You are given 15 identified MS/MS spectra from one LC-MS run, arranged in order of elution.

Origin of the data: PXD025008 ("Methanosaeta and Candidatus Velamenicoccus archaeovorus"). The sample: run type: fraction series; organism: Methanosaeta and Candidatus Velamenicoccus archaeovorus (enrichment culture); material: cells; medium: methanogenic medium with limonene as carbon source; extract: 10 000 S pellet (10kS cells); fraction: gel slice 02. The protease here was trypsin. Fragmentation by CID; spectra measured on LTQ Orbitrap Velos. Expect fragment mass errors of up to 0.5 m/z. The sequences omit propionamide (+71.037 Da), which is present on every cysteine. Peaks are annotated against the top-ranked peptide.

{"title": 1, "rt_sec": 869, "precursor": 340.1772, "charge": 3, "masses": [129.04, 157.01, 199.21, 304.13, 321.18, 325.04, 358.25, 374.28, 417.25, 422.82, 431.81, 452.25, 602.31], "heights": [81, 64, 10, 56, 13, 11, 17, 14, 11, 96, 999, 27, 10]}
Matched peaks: a2 at 129.04 | y2 at 304.13 | b8(2+) or y7-H2O(2+) at 422.82 | y7(2+) at 431.81 | b6 at 602.31
Interpretation: GVDKDSLER
How sure: confident
Runners-up: -
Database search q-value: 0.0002
Precursor neutral mass: 1017.510 Da

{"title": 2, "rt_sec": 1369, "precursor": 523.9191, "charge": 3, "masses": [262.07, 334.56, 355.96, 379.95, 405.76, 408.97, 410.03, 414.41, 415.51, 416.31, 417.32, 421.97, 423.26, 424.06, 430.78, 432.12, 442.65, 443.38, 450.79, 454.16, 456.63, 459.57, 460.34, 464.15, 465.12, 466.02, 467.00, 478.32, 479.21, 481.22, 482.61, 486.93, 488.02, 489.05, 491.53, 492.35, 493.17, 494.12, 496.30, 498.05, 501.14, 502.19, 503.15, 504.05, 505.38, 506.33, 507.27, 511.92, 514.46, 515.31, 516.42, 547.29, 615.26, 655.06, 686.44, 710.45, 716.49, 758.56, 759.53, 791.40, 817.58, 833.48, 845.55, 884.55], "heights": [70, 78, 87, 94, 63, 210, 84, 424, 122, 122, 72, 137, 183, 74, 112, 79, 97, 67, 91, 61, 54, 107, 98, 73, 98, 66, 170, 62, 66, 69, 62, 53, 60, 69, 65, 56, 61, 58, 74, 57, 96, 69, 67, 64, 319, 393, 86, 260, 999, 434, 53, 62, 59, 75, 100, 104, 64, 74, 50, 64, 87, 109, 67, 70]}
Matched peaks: y6(2+) at 355.96 | b8-H2O(2+) at 421.97 | b8(2+) at 430.78 | y7(2+) at 442.65 | y8(2+) at 478.32 | b5-H2O at 496.30 | b5 at 514.46 | b5 iso1 at 515.31 | y5 at 547.29 | b6 at 615.26 | b12(2+) at 655.06 | b7 at 686.44 | y6 at 710.45 | y7 at 884.55
Interpretation: RGVSNTACYGDLSR
How sure: probable
Runners-up: -
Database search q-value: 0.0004
Precursor neutral mass: 1568.735 Da

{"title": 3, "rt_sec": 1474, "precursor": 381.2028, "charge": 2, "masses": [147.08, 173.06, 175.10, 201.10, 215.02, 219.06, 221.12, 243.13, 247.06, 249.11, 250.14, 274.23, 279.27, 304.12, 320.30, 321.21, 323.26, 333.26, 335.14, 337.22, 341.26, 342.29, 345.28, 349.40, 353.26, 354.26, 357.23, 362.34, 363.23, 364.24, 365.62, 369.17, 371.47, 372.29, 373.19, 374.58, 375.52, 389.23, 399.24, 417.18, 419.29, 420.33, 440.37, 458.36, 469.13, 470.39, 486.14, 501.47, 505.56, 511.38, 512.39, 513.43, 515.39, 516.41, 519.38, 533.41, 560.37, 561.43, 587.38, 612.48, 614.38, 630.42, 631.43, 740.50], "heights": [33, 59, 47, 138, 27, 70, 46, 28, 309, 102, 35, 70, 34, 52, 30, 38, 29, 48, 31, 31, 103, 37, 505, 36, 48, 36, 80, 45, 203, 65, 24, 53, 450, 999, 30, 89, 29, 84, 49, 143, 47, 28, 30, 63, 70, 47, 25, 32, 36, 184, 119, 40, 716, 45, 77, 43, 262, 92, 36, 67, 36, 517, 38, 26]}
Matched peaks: y1 at 175.10 | a2 at 219.06 | b2 at 247.06 | y2 at 274.23 | b3 at 304.12 | y3 at 345.28 | p-H2O(2+) at 372.29 | a4 at 389.23 | b4-H2O at 399.24 | b4 at 417.18 | y4 at 458.36 | y5 at 515.39 | y5 iso1 at 516.41 | b6 at 587.38 | y6-H2O at 612.48 | y6 at 630.42 | y6 iso1 at 631.43
Interpretation: MDGLAVR
How sure: confident
Runners-up: -
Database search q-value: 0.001
Precursor neutral mass: 760.391 Da

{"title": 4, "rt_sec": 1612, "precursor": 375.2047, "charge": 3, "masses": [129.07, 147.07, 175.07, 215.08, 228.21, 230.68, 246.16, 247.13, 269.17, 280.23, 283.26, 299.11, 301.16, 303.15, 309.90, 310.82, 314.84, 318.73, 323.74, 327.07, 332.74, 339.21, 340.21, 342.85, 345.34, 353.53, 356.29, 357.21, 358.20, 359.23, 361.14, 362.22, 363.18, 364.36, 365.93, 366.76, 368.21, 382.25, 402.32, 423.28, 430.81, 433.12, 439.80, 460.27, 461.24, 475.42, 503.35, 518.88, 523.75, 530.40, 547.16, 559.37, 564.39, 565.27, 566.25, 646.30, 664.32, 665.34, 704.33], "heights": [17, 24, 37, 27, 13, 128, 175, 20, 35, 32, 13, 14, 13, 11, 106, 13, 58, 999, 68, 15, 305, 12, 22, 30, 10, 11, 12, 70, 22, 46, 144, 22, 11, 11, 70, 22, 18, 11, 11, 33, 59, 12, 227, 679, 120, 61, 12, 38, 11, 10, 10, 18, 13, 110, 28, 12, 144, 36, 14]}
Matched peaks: b2 at 175.07 | y4(2+) at 230.68 | y2 at 246.16 | y5(2+) at 280.23 | b6-H2O(2+) at 323.74 | b6(2+) at 332.74 | y3 at 361.14 | y3 iso1 at 362.22 | b8(2+) at 439.80 | y4 at 460.27 | y4 iso1 at 461.24 | y8(2+) at 475.42 | y9(2+) at 518.88 | b5 at 565.27 | b5 iso1 at 566.25 | b6 at 664.32 | b6 iso1 at 665.34
Interpretation: SSKDFVVDVK
How sure: confident
Runners-up: -
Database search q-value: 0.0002
Precursor neutral mass: 1122.592 Da

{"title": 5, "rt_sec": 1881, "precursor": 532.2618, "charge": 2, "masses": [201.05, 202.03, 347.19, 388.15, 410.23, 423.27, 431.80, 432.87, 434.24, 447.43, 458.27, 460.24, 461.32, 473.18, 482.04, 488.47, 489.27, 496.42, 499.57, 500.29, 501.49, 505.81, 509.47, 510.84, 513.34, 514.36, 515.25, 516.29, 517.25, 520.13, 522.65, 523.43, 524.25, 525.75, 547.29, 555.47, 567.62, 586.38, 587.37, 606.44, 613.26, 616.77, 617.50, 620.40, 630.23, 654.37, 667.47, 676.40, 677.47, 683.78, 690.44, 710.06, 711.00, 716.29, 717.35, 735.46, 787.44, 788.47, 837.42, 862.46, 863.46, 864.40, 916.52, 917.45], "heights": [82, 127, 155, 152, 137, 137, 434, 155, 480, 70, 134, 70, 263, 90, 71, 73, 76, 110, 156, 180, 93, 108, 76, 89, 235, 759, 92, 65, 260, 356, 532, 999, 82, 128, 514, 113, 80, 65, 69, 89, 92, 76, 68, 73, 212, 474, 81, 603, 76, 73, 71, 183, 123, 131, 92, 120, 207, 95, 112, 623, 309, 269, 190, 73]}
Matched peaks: b2 at 202.03 | y3 at 347.19 | b3 at 388.15 | y7(2+) at 431.80 | y4 at 434.24 | b4 at 517.25 | p-H2O(2+) at 523.43 | y5 at 547.29 | b5-NH3 at 613.26 | b5 at 630.23 | y6 at 676.40 | y6 iso1 at 677.47 | y7 at 862.46 | y7 iso1 at 863.46
Interpretation: SNWELSTAR
How sure: confident
Runners-up: -
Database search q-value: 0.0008
Precursor neutral mass: 1062.509 Da

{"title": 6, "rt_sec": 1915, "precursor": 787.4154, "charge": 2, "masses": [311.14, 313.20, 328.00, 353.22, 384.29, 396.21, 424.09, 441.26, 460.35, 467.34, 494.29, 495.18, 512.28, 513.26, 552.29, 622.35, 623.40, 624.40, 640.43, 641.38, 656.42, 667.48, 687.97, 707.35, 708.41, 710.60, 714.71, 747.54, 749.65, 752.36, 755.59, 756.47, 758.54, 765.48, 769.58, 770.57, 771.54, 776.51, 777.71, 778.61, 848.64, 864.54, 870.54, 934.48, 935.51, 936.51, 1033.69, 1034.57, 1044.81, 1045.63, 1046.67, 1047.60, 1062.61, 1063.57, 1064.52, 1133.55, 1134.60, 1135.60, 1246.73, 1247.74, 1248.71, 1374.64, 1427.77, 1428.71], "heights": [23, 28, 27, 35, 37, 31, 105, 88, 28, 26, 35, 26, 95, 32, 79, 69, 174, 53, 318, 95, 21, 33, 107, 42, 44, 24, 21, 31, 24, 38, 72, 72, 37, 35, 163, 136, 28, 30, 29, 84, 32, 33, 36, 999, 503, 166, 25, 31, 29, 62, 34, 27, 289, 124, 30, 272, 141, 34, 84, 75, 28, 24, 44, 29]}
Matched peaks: b4-NH3 at 311.14 | b5-NH3 at 424.09 | b5 at 441.26 | y4 at 460.35 | b6-H2O at 494.29 | b6 at 512.28 | b6 iso1 at 513.26 | b7-H2O at 622.35 | b7-NH3 at 623.40 | b7-NH3 iso1 at 624.40 | b7 at 640.43 | b7 iso1 at 641.38 | y13(2+) at 687.97 | y6 at 708.41 | p-H2O(2+) at 778.61 | y8 at 934.48 | y8 iso1 at 935.51 | y9-NH3 at 1045.63 | y9-NH3 iso1 at 1046.67 | y9 at 1062.61 | y9 iso1 at 1063.57 | y10 at 1133.55 | y10 iso1 at 1134.60 | y11 at 1246.73 | y11 iso1 at 1247.74 | b14 at 1427.77 | b14 iso1 at 1428.71
Interpretation: AQGALAQPETM[Oxidation]TLVK
How sure: confident
Runners-up: -
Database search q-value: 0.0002
Precursor neutral mass: 1572.816 Da

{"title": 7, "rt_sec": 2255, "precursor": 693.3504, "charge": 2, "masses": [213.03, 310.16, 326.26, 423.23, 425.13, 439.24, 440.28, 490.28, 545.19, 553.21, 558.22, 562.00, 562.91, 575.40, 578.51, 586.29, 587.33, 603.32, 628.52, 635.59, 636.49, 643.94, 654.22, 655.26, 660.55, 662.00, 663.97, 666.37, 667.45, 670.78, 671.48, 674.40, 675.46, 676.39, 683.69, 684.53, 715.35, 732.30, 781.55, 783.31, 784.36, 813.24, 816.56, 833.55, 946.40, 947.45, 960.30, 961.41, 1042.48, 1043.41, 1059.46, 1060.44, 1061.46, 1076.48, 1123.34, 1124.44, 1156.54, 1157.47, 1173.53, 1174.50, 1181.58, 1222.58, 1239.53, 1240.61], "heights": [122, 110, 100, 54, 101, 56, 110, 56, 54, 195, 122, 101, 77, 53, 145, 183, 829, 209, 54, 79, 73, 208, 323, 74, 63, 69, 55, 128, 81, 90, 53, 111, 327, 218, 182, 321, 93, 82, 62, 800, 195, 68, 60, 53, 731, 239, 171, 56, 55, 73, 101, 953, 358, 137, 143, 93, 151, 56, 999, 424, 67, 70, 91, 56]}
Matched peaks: b2 at 213.03 | y2 at 310.16 | b3 at 326.26 | b4-NH3 at 423.23 | y3 at 439.24 | b4 at 440.28 | y4 at 553.21 | a5 at 575.40 | b5-NH3 at 586.29 | y9(2+) at 587.33 | b5 at 603.32 | y10(2+) at 643.94 | y5 at 654.22 | y5 iso1 at 655.26 | p-H2O(2+) at 684.53 | b6-NH3 at 715.35 | b6 at 732.30 | y6 at 783.31 | y6 iso1 at 784.36 | b7 at 833.55 | y7 at 946.40 | b8 at 947.45 | y8-H2O at 1042.48 | y8-NH3 at 1043.41 | b9-NH3 at 1059.46 | y8 at 1060.44 | y8 iso1 at 1061.46 | b9 at 1076.48 | y9-NH3 at 1156.54 | y9-NH3 iso1 at 1157.47 | y9 at 1173.53 | y9 iso1 at 1174.50 | b10-NH3 at 1222.58 | b10 at 1239.53 | b10 iso1 at 1240.61
Interpretation: VLLNYETNEYK
How sure: confident
Runners-up: -
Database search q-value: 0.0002
Precursor neutral mass: 1384.686 Da

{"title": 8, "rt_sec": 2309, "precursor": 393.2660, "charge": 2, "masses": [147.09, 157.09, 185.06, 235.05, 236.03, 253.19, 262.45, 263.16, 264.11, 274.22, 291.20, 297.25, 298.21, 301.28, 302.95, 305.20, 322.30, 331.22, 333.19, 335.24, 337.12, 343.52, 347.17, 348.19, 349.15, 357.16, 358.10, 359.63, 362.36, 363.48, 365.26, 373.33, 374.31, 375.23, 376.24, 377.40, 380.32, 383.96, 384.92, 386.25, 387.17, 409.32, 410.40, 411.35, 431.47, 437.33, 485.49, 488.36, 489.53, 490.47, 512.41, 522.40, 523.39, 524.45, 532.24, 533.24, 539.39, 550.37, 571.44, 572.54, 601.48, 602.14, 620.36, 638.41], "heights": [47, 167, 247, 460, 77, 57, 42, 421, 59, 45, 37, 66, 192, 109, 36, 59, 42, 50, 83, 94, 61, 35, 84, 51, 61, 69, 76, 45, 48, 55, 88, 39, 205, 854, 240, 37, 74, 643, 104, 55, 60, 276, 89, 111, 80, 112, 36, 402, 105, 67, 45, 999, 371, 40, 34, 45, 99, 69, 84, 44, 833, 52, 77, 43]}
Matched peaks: y1-H2O or a2 at 157.09 | b2 at 185.06 | y2 at 274.22 | b3 at 298.21 | y5(2+) at 301.28 | y3 at 375.23 | y3 iso1 at 376.24 | p-H2O(2+) at 383.96 | b4 at 411.35 | y4 at 488.36 | y4 iso1 at 489.53 | b5 at 512.41 | y5 at 601.48
Interpretation: ALLLTVR
How sure: probable
Runners-up: -
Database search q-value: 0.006
Precursor neutral mass: 784.517 Da

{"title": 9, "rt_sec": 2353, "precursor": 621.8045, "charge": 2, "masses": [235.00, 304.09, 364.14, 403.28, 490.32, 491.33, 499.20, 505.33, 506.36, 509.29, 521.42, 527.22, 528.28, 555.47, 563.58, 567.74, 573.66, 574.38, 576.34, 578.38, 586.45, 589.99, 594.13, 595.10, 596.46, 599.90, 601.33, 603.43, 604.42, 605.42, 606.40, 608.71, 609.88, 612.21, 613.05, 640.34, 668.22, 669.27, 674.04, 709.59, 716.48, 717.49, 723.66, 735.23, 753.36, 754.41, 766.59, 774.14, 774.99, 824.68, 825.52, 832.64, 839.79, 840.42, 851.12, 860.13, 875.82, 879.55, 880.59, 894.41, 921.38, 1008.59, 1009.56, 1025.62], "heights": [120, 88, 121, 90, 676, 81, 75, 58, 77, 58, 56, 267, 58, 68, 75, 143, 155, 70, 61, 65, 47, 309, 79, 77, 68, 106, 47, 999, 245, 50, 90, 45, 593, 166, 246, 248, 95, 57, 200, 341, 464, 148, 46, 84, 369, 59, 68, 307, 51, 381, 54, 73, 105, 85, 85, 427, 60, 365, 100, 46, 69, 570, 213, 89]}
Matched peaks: b2 at 235.00 | y2 at 304.09 | b3 at 364.14 | y3 at 403.28 | y4 at 490.32 | y4 iso1 at 491.33 | a4 at 499.20 | b4-H2O at 509.29 | b4 at 527.22 | b4 iso1 at 528.28 | y9(2+) at 578.38 | y5-NH3 at 586.45 | y5 at 603.43 | y5 iso1 at 604.42 | p-H2O(2+) at 613.05 | b5 at 640.34 | y6 at 716.48 | y6 iso1 at 717.49 | b6 at 753.36 | b6 iso1 at 754.41 | b7 at 840.42 | y7 at 879.55 | y7 iso1 at 880.59 | y8 at 1008.59 | y8 iso1 at 1009.56
Interpretation: SM[Oxidation]EYIISVER
How sure: confident
Runners-up: -
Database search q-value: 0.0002
Precursor neutral mass: 1241.594 Da

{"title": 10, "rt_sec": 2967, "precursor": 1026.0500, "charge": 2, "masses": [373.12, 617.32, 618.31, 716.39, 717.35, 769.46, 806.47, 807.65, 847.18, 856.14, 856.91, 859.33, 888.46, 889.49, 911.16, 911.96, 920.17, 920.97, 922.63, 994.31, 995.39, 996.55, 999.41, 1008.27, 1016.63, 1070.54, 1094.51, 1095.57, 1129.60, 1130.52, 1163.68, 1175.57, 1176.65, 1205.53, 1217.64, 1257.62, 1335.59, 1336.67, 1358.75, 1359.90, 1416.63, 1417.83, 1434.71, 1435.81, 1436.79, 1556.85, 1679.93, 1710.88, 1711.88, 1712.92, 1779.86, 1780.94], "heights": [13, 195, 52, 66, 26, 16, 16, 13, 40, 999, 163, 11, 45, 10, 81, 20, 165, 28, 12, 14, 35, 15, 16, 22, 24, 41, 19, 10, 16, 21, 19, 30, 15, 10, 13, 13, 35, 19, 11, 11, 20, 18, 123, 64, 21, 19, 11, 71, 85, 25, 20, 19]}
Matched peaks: y5 at 617.32 | y5 iso1 at 618.31 | y6 at 716.39 | y6 iso1 at 717.35 | y16(2+) at 856.14 | y8 at 888.46 | y8 iso1 at 889.49 | y17-H2O(2+) at 911.16 | y17(2+) at 920.17 | y9 at 1016.63 | b13 at 1335.59 | b13 iso1 at 1336.67 | b14-H2O at 1416.63 | b14 at 1434.71 | b14 iso1 at 1435.81 | y16 at 1710.88 | y16 iso1 at 1711.88 | b17 at 1779.86 | b17 iso1 at 1780.94
Interpretation: LVQPGPTTQIQGDVPFTPR
How sure: confident
Runners-up: -
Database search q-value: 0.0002
Precursor neutral mass: 2050.085 Da

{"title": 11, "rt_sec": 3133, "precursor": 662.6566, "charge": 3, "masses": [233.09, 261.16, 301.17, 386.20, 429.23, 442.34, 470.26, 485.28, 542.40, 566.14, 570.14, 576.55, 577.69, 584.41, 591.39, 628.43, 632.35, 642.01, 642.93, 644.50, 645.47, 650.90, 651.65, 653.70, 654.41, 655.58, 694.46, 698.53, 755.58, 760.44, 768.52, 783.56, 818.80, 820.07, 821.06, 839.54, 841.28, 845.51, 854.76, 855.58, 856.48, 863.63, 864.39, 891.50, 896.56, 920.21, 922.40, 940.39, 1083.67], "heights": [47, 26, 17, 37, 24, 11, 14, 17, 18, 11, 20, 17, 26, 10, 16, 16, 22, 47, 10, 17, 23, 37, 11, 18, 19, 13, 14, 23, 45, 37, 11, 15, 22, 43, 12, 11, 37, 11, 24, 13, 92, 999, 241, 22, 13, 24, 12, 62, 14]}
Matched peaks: a2 at 233.09 | b2 at 261.16 | y11(2+) at 698.53 | y14(2+) at 863.63 | y15(2+) at 920.21
Interpretation: FISENLTSYINEDERR
How sure: probable
Runners-up: -
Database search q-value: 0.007
Precursor neutral mass: 1984.948 Da

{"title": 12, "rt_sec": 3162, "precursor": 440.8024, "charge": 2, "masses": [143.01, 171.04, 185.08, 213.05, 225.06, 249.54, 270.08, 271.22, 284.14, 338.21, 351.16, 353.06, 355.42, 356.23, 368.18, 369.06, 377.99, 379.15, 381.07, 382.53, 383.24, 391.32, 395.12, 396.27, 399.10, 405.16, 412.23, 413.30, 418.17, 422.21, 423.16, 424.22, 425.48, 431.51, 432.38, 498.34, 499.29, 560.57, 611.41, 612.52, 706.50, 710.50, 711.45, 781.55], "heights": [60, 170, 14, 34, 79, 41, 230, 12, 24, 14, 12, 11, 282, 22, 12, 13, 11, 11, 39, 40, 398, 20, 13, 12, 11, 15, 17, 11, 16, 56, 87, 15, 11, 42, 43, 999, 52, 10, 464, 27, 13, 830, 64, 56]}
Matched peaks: a2 at 143.01 | b2 at 171.04 | b3 at 270.08 | b4 at 383.24 | y7(2+) at 391.32 | y4 at 498.34 | y4 iso1 at 499.29 | y5 at 611.41 | y5 iso1 at 612.52 | b7 at 706.50 | y6 at 710.50 | y6 iso1 at 711.45 | y7 at 781.55
Interpretation: VAVLPLLR
How sure: confident
Runners-up: -
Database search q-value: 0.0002
Precursor neutral mass: 879.590 Da

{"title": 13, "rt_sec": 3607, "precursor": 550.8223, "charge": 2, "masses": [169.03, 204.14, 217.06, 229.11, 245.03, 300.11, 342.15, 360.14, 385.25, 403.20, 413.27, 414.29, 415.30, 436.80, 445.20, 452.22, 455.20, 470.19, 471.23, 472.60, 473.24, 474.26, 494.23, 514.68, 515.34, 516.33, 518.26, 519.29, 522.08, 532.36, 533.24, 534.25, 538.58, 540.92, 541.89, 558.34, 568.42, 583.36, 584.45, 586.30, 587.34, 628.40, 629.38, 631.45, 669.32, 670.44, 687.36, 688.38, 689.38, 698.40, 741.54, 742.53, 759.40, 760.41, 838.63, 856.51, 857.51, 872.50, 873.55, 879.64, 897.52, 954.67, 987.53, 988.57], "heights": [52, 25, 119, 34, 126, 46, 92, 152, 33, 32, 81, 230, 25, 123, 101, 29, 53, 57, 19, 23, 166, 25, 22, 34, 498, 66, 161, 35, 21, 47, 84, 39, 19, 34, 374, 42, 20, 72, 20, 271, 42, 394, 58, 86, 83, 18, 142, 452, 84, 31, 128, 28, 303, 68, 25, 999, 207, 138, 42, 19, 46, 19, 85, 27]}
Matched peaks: y2 at 204.14 | a2 at 217.06 | b2 at 245.03 | y3-NH3 at 300.11 | b3-H2O at 342.15 | b3 at 360.14 | y4 at 414.29 | y4 iso1 at 415.30 | a4 at 445.20 | b4-H2O at 455.20 | b4 at 473.24 | b4 iso1 at 474.26 | y9(2+) at 494.23 | y5 at 515.34 | y5 iso1 at 516.33 | p-H2O(2+) at 541.89 | a5 at 558.34 | b5-H2O at 568.42 | b5 at 586.30 | b5 iso1 at 587.34 | y6 at 628.40 | y6 iso1 at 629.38 | b6-H2O at 669.32 | b6-H2O iso1 at 670.44 | b6 at 687.36 | y7 at 741.54 | y7 iso1 at 742.53 | y8 at 856.51 | y8 iso1 at 857.51 | b8 at 897.52 | y9 at 987.53 | y9 iso1 at 988.57
Interpretation: IMDLLTPIGK
How sure: confident
Runners-up: -
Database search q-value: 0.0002
Precursor neutral mass: 1099.630 Da

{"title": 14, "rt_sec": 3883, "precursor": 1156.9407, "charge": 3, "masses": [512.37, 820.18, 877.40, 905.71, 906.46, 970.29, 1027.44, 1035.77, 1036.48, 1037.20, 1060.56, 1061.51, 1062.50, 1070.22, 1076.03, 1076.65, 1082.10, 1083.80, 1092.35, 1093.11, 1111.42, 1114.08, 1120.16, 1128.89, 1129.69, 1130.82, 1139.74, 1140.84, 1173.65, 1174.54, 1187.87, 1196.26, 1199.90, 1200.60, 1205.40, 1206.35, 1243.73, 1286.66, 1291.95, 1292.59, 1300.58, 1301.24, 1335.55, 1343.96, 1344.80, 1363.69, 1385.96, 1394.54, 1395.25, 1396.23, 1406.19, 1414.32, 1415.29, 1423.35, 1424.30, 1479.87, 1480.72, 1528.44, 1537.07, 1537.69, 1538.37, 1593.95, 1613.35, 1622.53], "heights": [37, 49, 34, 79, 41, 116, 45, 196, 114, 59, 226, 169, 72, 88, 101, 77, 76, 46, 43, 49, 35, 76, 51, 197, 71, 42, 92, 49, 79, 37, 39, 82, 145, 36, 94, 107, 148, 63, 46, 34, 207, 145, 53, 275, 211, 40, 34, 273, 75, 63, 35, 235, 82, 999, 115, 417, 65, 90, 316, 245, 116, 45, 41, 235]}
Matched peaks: b5 at 512.37 | y17(2+) at 820.18 | y19(2+) at 905.71 | y20(2+) at 970.29 | y21(2+) at 1035.77 | y12 at 1060.56 | y12 iso1 at 1061.51 | b22(2+) at 1092.35 | y23(2+) at 1128.89 | b23-H2O(2+) at 1139.74 | y13 at 1173.65 | y13 iso1 at 1174.54 | b24-H2O(2+) at 1196.26 | y25(2+) at 1199.90 | b24(2+) at 1205.40 | y14 at 1286.66 | b14 at 1300.58 | y28(2+) at 1343.96 | y29(2+) at 1394.54 | y32(2+) at 1537.07
Interpretation: IIGIDLGTSNSAASVMEGNRPVIIPSAEGTTVGGGK
How sure: probable
Runners-up: -
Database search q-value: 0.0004
Precursor neutral mass: 3467.800 Da

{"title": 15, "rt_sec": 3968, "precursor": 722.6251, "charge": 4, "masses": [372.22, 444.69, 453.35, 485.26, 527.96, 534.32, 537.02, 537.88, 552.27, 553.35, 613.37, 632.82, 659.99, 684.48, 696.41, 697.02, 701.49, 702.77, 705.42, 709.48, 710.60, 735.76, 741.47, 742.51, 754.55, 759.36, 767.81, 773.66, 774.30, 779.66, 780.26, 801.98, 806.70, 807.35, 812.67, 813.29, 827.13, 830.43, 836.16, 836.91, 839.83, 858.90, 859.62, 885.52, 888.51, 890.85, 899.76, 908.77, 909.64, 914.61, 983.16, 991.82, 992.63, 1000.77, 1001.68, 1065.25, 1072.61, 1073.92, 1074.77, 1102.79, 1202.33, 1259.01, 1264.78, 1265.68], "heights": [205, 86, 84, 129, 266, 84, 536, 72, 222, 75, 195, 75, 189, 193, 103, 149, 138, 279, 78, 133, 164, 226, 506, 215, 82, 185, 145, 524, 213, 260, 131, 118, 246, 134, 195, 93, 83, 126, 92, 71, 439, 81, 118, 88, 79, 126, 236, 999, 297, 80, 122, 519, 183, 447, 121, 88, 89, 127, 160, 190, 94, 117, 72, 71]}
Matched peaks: y3 at 372.22 | b4 at 453.35 | y4 at 485.26 | b5-H2O at 534.32 | y10(2+) at 537.02 | b5 at 552.27 | b5 iso1 at 553.35 | y5 at 613.37 | y6 at 684.48 | b7 at 696.41 | y7 at 741.47 | y7 iso1 at 742.51 | b16(2+) at 858.90 | y8 at 888.51 | b17(2+) at 908.77 | b19(2+) at 1000.77 | y10 at 1072.61 | b21(2+) at 1102.79 | b23(2+) at 1202.33
Interpretation: FSFAVGSSPQVFPHEVVPSFGAQIPQK
How sure: confident
Runners-up: -
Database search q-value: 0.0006
Precursor neutral mass: 2886.471 Da